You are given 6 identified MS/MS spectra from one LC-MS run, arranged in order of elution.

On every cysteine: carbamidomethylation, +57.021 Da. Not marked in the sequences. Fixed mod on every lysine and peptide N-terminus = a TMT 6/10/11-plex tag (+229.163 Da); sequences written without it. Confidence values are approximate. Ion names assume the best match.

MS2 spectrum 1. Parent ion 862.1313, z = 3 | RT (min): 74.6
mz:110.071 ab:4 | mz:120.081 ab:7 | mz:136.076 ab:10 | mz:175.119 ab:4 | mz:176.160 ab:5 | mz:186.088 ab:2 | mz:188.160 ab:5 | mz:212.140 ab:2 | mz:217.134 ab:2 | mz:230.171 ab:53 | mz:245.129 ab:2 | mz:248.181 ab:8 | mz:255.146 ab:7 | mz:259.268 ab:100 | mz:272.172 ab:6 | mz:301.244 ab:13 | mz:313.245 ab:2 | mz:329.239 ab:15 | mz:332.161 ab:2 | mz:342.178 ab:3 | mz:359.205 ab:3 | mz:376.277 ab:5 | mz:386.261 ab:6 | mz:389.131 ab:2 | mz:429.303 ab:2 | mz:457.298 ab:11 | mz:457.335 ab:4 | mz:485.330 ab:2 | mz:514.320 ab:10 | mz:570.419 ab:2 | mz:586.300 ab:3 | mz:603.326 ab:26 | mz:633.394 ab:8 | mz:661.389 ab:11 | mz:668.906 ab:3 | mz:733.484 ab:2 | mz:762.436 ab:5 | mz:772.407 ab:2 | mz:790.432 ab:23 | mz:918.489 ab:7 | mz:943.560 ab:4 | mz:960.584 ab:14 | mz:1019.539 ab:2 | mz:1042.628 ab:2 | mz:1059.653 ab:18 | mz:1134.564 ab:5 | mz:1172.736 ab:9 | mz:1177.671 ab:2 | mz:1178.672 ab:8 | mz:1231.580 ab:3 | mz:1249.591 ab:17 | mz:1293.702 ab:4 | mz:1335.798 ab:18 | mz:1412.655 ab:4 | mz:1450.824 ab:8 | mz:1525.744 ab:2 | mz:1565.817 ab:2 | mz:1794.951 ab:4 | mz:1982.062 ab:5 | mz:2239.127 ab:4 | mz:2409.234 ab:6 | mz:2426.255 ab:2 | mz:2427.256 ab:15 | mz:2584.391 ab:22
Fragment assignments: 175.119 = y1 +R | 272.172 = y2 +P | 359.205 = y3 +S | 603.326 = y5 +PF | 960.584 = y6 +K | 1059.653 = y7 +V | 1172.736 = y8 +I | 1335.798 = y9 +Y | 1450.824 = y10 +D | 1794.951 = y14 | 329.239 = b1 +V | 457.298 = b2 +Q | 514.320 = b3 +G | 661.389 = b4 +F | 790.432 = b5 +E | 918.489 = b7 +AG | 1019.539 = b8 +T | 1134.564 = b9 +D | 1249.591 = b10 +D | 1412.655 = b11 +Y | 1525.744 = b12 +I | 1982.062 = b14 +VK | 255.146 = y2-NH3 | 342.178 = y3-NH3 | 245.129 = y4-NH3 2+ | 586.300 = y5-NH3 | 943.560 = y6-NH3 | 1042.628 = y7-NH3 | 2239.127 = y18-NH3 | 1231.580 = b10-H2O | 301.244 = a1 | 429.303 = a2 | 633.394 = a4 | 762.436 = a5 | 2584.391 = prec | 186.088 = internal-QG | 332.161 = internal-PFS | 389.131 = internal-GTDD | 457.335 = internal-VK | 570.419 = internal-IVK | 733.484 = internal-YIVK | 120.081 = F immonium | 136.076 = Y immonium | 230.171 = tag ion
Best candidate: VQGFEAGTDDYIVKPFSPR (99%)
Molecular formula: C113[13C]8H184N26[15N]2O34 | Matched intensity: 68% | Protein's organism: Bacillus subtilis

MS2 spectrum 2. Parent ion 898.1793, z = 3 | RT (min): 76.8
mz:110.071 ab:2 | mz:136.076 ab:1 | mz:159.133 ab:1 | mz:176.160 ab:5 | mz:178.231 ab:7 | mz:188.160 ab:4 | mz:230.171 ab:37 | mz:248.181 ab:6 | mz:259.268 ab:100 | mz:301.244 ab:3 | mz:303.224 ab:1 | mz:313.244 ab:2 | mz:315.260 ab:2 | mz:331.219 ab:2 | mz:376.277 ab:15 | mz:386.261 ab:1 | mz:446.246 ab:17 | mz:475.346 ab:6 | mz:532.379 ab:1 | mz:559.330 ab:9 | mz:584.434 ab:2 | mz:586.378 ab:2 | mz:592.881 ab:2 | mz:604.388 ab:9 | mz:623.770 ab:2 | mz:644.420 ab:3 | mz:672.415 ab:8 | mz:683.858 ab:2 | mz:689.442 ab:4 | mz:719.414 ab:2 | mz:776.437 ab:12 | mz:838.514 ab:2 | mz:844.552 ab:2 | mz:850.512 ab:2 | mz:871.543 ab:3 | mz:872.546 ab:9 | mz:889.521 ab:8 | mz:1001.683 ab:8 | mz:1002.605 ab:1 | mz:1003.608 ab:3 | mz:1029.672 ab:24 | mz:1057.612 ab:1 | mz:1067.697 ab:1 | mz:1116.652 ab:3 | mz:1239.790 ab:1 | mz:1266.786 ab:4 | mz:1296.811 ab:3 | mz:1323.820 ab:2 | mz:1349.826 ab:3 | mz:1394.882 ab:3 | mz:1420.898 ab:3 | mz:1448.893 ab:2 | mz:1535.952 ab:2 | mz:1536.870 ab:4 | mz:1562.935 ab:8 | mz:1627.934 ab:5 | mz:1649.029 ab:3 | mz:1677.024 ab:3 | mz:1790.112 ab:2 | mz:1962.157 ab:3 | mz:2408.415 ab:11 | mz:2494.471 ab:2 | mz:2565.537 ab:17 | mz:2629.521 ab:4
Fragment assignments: 376.277 = y1 +K | 475.346 = y2 +V | 604.388 = y3 +E | 719.414 = y4 +D | 776.437 = y5 +G | 889.521 = y6 +L | 1002.605 = y7 +L | 1116.652 = y8 +N | 331.219 = b1 +T | 446.246 = b2 +D | 559.330 = b3 +L | 672.415 = b4 +L | 1029.672 = b5 +K | 586.378 = y3-H2O | 1266.786 = b8-CH4SO | 303.224 = a1 | 644.420 = a4 | 1001.683 = a5 | 584.434 = internal-LLK | 230.171 = tag ion
Best candidate: TDLLKPGM[Oxidation]M[Oxidation]VNLLGDEVK (99%)
Molecular formula: C110[13C]12H209N24[15N]3O35S2 | Matched intensity: 41% | Protein's organism: Bacillus subtilis

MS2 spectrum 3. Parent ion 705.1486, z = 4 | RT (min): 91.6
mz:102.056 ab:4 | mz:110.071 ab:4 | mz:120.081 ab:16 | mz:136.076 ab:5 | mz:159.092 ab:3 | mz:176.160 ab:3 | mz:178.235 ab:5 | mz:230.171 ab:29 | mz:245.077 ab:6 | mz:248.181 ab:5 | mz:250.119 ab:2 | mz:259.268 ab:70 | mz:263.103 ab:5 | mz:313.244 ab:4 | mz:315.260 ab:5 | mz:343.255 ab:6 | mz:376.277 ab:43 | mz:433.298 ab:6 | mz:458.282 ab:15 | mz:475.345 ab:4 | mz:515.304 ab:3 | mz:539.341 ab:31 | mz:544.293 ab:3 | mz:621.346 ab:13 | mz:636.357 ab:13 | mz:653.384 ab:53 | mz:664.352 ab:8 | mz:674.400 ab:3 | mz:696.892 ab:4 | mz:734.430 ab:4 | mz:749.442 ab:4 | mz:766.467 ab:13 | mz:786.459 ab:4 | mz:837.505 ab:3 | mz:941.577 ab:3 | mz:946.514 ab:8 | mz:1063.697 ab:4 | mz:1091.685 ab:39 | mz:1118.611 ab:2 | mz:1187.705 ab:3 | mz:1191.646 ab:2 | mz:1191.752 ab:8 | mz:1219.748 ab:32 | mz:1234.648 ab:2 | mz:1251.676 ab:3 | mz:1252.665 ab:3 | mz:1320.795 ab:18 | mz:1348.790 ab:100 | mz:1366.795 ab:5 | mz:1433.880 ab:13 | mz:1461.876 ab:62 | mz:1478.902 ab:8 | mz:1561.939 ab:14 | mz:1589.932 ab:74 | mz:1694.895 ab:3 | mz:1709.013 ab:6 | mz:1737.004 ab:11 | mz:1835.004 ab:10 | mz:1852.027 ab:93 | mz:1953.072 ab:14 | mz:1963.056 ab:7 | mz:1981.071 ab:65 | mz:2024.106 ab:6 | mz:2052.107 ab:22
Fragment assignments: 376.277 = y1 +K | 539.341 = y2 +Y | 653.384 = y3 +N | 766.467 = y4 +I | 837.505 = y5 +A | 343.255 = b1 +I | 458.282 = b2 +D | 621.346 = b3 +Y | 734.430 = b4 +L | 1091.685 = b5 +K | 1219.748 = b6 +Q | 1348.790 = b7 +E | 1461.876 = b8 +L | 1589.932 = b9 +Q | 1737.004 = b10 +F | 1852.027 = b11 +D | 1981.071 = b12 +E | 2052.107 = b13 +A | 636.357 = y3-NH3 | 749.442 = y4-NH3 | 786.459 = b9-H2O 2+ | 1835.004 = b11-NH3 | 1963.056 = b12-H2O | 315.260 = a1 | 1063.697 = a5 | 1191.752 = a6 | 1320.795 = a7 | 1433.880 = a8 | 1561.939 = a9 | 1709.013 = a10 | 1953.072 = a12 | 2024.106 = a13 | 245.077 = internal-DE | 263.103 = internal-FD | 102.056 = E immonium | 120.081 = F immonium | 136.076 = Y immonium | 230.171 = tag ion
Best candidate: IDYLKQELQFDEAINYK (99%)
Molecular formula: C122[13C]12H208N25[15N]3O37 | Matched intensity: 84% | Protein's organism: Bacillus subtilis

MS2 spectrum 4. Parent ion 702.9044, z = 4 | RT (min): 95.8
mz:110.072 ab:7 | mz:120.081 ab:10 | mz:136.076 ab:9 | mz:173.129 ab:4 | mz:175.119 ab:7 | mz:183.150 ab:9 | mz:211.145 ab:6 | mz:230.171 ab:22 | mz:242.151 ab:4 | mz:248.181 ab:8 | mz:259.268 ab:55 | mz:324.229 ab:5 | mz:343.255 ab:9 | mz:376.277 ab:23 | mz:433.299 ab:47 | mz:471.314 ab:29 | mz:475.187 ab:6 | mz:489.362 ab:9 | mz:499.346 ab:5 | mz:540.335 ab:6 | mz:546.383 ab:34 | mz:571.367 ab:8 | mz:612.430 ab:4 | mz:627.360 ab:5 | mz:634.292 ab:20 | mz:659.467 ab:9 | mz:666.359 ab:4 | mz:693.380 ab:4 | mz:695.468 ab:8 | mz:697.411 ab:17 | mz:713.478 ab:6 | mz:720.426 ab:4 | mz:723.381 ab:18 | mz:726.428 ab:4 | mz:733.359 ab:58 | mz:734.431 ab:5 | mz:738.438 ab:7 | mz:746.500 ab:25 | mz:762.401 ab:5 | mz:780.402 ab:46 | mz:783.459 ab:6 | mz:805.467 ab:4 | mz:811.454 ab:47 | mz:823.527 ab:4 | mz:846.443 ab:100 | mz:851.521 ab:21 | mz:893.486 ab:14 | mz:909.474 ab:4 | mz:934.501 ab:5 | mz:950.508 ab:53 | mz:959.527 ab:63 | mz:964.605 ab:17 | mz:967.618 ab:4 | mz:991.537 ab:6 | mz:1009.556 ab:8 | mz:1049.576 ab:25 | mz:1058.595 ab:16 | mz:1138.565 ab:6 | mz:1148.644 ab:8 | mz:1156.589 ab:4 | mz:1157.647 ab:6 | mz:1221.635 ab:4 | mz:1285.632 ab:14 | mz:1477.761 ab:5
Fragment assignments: 376.277 = y1 +K | 433.299 = y2 +G | 546.383 = y3 +L | 659.467 = y4 +I | 746.500 = y5 +S | 343.255 = b1 +L | 471.314 = b2 +Q | 697.411 = b4 +PE | 811.454 = b5 +N | 1009.556 = b7 +PT | 1156.589 = b8 +M[Oxidation] | 1285.632 = b9 +E | 991.537 = b7-H2O | 1221.635 = b9-CH4SO | 1477.761 = b11-H2O | 783.459 = a5 | 324.229 = internal-PII | 475.187 = internal-PTM[Oxidation]E | 230.171 = tag ion
Best candidate: LQPENPTM[Oxidation]EPIILQNVSILGK (99%)
Molecular formula: C120[13C]8H216N28[15N]2O37S | Matched intensity: 32% | Protein's organism: Bacillus subtilis
Likely co-fragmented peptide: SDSDVLLVVGIGGSYLGAR (3+), giving 175.119 = y1 | 634.292 = b4 | 666.359 = y6 | 723.381 = y7 | 733.359 = b5 | 780.402 = y8 | 846.443 = b6 | 893.486 = y9 | 950.508 = y10 | 959.527 = b7 | 1049.576 = y11 | 1058.595 = b8 | 1148.644 = y12

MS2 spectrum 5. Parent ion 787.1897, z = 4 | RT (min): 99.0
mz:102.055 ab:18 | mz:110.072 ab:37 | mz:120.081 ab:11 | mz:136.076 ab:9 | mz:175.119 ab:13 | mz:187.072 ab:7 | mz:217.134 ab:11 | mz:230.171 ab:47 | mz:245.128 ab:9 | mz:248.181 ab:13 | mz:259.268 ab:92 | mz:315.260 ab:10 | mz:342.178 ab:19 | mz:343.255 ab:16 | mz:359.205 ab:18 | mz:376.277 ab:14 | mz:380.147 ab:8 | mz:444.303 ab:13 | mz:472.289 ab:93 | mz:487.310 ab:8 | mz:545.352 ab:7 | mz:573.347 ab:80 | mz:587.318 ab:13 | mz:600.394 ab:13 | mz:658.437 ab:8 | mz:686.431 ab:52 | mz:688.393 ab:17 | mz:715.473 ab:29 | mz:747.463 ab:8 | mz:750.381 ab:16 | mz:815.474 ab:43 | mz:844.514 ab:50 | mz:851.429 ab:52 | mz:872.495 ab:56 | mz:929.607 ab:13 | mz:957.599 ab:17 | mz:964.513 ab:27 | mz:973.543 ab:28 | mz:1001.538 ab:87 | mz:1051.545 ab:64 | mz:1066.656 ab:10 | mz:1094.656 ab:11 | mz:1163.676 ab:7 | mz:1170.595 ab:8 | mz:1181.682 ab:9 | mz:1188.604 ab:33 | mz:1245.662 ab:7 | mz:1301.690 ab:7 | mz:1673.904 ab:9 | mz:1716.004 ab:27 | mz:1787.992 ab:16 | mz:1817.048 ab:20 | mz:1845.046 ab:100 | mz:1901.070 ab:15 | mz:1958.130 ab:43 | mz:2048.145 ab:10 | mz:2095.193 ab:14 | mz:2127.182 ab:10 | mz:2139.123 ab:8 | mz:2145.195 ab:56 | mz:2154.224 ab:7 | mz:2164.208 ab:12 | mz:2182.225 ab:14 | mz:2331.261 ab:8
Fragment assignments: 175.119 = y1 +R | 359.205 = y3 +PS | 472.289 = y4 +L | 587.318 = y5 +D | 750.381 = y6 +Y | 851.429 = y7 +T | 964.513 = y8 +I | 1051.545 = y9 +S | 1188.604 = y10 +H | 1301.690 = y11 +L | 1787.992 = y13 +KE | 1901.070 = y14 +L | 2048.145 = y15 +F | 2145.195 = y16 +P | 2331.261 = y18 +GE | 343.255 = b1 +L | 444.303 = b2 +T | 573.347 = b3 +E | 686.431 = b4 +I | 815.474 = b5 +E | 872.495 = b6 +G | 1001.538 = b7 +E | 1245.662 = b9 +PF | 1716.004 = b11 +LK | 1845.046 = b12 +E | 1958.130 = b13 +L | 2095.193 = b14 +H | 2182.225 = b15 +S | 245.128 = y2-NH3 | 342.178 = y3-NH3 | 1170.595 = y10-H2O | 2127.182 = y16-H2O | 2164.208 = b15-H2O | 315.260 = a1 | 545.352 = a3 | 658.437 = a4 | 973.543 = a7 | 1817.048 = a12 | 2154.224 = a15 | 187.072 = internal-EG | 380.147 = internal-TYD | 487.310 = internal-KE | 600.394 = internal-LKE | 715.473 = internal-PFLK | 747.463 = internal-FLKE | 844.514 = internal-PFLKE | 957.599 = internal-PFLKEL | 102.055 = E immonium | 110.072 = H immonium | 120.081 = F immonium | 136.076 = Y immonium | 230.171 = tag ion
Best candidate: LTEIEGEPFLKELHSITYDLPSR (90%)
Molecular formula: C138[13C]8H231N31[15N]2O43 | Matched intensity: 87% | Protein's organism: Bacillus subtilis

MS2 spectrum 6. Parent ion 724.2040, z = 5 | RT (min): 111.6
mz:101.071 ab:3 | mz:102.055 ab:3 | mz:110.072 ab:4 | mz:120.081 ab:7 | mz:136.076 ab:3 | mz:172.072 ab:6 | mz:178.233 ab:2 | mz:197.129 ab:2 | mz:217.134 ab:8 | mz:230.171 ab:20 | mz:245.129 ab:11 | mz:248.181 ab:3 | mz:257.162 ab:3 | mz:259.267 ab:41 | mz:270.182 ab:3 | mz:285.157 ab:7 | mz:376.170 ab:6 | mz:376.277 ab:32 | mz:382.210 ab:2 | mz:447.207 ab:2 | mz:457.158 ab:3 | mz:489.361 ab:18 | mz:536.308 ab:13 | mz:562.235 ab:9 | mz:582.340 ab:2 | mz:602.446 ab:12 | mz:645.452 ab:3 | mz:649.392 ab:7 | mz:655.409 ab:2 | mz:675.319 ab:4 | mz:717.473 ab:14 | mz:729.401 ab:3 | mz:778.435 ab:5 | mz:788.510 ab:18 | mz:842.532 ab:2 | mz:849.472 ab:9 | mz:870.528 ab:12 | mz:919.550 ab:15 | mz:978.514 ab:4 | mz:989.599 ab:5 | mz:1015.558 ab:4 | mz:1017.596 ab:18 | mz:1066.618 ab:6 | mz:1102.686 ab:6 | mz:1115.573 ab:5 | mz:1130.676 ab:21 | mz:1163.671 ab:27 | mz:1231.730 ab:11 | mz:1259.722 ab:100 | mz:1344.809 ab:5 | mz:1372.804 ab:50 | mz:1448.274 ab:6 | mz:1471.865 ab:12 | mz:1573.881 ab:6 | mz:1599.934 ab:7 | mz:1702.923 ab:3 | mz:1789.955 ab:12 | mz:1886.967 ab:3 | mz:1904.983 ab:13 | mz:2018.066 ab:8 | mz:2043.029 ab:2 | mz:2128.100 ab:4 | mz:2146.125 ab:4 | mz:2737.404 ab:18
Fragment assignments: 376.277 = y1 +K | 536.308 = y2 +C | 649.392 = y3 +I | 778.435 = y4 +E | 849.472 = y5 +A | 978.514 = y6 +E | 1115.573 = y7 +H | 1573.881 = y9 +TK | 1702.923 = y10 +E | 1789.955 = y11 +S | 1904.983 = y12 +D | 2018.066 = y13 +I | 2146.125 = y14 +Q | 870.528 = b5 | 1017.596 = b6 +F | 1130.676 = b7 +L | 1259.722 = b8 +E | 1372.804 = b9 +L | 1471.865 = b10 +V | 1599.934 = b11 +Q | 1886.967 = y12-H2O | 842.532 = a5 | 989.599 = a6 | 1102.686 = a7 | 1231.730 = a8 | 1344.809 = a9 | 101.071 = Q immonium | 102.055 = E immonium | 110.072 = H immonium | 120.081 = F immonium | 230.171 = tag ion
Best candidate: RLLEEFLELVQIDSETKHEAEICK (99%)
Molecular formula: C152[13C]12H269N36[15N]3O49S | Matched intensity: 60% | Protein's organism: Bacillus subtilis

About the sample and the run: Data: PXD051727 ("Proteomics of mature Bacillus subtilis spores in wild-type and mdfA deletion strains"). Material from Bacillus subtilis PY79 was analysed. The sample: strain: PY79; material: mature spores; extract: high pH reversed-phase peptide fraction; fraction: 5. Cleavage enzyme: trypsin. Spectrometer: Orbitrap Fusion.